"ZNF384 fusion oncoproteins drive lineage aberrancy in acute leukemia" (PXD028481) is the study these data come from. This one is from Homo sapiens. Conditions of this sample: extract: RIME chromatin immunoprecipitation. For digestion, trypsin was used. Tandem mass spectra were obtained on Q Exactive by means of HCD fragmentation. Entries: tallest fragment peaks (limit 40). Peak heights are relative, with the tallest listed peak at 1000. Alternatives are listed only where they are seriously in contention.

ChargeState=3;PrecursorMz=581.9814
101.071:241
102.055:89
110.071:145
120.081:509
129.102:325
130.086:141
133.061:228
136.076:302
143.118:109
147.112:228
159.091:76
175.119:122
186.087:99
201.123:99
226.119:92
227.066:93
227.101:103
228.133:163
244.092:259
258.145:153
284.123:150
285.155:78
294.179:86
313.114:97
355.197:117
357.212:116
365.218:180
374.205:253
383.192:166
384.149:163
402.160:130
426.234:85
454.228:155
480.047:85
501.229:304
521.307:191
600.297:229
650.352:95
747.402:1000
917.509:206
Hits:
- DQSAVVVQGLPEGVAFK 99%
Error: +1.2 ppm | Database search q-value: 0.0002 | Protein match: General transcription factor II-I (GTF2I, P78347) | Residues: 144-160 | Residues whose order the peaks leave open: D1-Q2, S3-A4, V7-Q8, G9-L10, G13-V14
Fragment ions:
101.071:241 <immonium Q>
102.055:89 <immonium E>
110.071:145 <?>
120.081:509 <immonium F>
129.102:325 <y1-18>
130.086:141 <y1-17>
133.061:228 <?>
136.076:302 <?>
143.118:109 <?>
147.112:228 <y1>
159.091:76 <?>
175.119:122 <?>
186.087:99 <internal QG>
201.123:99 <?>
226.119:92 <?>
227.066:93 <b2-17>
227.101:103 <internal PE>
228.133:163 <internal VQ>
244.092:259 <b2>
258.145:153 <internal SAV>
284.123:150 <internal PEG>
285.155:78 <internal VQG>
294.179:86 <y2>
313.114:97 <b3-18>
355.197:117 <?>
357.212:116 <internal SAVV>
365.218:180 <y3>
374.205:253 <y7^2+>
383.192:166 <internal PEGV>
384.149:163 <b4-18>
402.160:130 <b4>
426.234:85 <?>
454.228:155 <internal PEGVA>
480.047:85 <?>
501.229:304 <b5>
521.307:191 <y5>
600.297:229 <b6>
650.352:95 <y6>
747.402:1000 <y7>
917.509:206 <y9>